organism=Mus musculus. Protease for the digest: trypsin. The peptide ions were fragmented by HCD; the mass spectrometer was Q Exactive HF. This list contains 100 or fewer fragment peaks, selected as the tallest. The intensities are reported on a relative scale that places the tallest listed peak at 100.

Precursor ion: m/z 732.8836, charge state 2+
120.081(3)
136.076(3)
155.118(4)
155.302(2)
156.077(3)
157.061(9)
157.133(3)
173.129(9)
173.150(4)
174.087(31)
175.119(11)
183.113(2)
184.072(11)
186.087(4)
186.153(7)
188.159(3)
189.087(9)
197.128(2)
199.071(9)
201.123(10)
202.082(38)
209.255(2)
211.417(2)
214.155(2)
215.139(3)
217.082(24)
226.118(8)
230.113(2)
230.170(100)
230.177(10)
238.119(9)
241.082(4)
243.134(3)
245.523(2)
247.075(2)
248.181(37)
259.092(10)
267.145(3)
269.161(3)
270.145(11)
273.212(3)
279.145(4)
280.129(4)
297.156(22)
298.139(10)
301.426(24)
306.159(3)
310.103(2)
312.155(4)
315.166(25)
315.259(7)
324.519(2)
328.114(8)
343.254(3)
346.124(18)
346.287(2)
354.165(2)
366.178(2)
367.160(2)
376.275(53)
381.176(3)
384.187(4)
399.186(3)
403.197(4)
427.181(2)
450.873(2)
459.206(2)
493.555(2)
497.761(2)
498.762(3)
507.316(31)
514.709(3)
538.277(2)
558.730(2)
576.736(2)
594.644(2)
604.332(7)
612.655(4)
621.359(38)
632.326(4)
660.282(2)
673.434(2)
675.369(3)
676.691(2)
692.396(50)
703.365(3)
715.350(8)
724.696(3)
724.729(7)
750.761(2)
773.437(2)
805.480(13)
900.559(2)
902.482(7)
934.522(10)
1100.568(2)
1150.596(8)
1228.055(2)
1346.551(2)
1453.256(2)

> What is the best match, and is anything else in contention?
NSLSEEIANMK[TMT6plex] (prob. 99%)

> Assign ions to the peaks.
y1 = 376.275, y2 = 507.316, y3 = 621.359, y4 = 692.396, y5 = 805.480, y6 = 934.522, y8 = 1150.596, b2 = 202.082, b3 = 315.166, b6 = 660.282, y3-NH3 = 604.332, y4-NH3 = 675.369, b2-H2O = 184.072, b3-H2O = 297.156, b3-NH3 = 298.139, b4-H2O = 384.187, a2 = 174.087, int SL-CO = 173.129, int SL-H2O = 183.113, int AN = 186.087, int SE-CO = 189.087, int SE-H2O = 199.071, int SL = 201.123, int EI-CO = 215.139, int SE = 217.082, int EE-H2O = 241.082, int EI = 243.134, int EE = 259.092, int SEE-H2O = 328.114, int SEE = 346.124, int LSEE = 459.206, cleaved tag = 230.170

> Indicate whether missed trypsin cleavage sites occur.
Count: 0.

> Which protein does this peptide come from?
Liprin-alpha-3 (Ppfia3, P60469), residues 460 to 470.